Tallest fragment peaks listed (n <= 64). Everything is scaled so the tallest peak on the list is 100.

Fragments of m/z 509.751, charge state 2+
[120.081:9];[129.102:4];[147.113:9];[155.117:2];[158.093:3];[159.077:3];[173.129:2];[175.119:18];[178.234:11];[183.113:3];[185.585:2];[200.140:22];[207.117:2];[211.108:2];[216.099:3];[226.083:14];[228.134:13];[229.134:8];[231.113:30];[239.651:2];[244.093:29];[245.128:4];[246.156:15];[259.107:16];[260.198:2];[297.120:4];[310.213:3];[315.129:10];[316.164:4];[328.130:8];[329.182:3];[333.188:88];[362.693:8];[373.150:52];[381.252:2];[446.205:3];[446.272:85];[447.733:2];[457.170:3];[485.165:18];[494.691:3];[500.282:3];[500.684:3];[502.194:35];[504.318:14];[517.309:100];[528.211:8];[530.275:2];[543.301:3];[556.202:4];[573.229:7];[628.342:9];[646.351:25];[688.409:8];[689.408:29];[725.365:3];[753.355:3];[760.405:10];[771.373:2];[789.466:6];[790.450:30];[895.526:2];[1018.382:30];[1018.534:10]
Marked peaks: y5 517.309, y3 333.188, y4 446.272, b3 373.150, b4 502.194, a2 231.113, int. NE 244.093, y6 646.351, b4-NH3 485.165, y1 175.119, b2 259.107, y2 246.156, int. NE-H2O 226.083, int. NEA 315.129, y6-H2O 628.342, imm(F) 120.081, b5 573.229, y3-NH3 316.164, int. NEA-H2O 297.120, b5-NH3 556.202, int. NE-CO 216.099, y1-NH3 158.093, y5-NH3 500.282, int. SA 159.077
First choice: (-17.03)-QFNEALSAR - very strong, 99%
Monoisotopic mass: 1017.4880 Da
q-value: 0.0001

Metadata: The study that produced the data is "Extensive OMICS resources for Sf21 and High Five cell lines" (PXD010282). Species listed for the study: Spodoptera frugiperda and Trichoplusia ni. The proteins were cleaved with trypsin. Note that fragments of known charge are reported as if singly charged.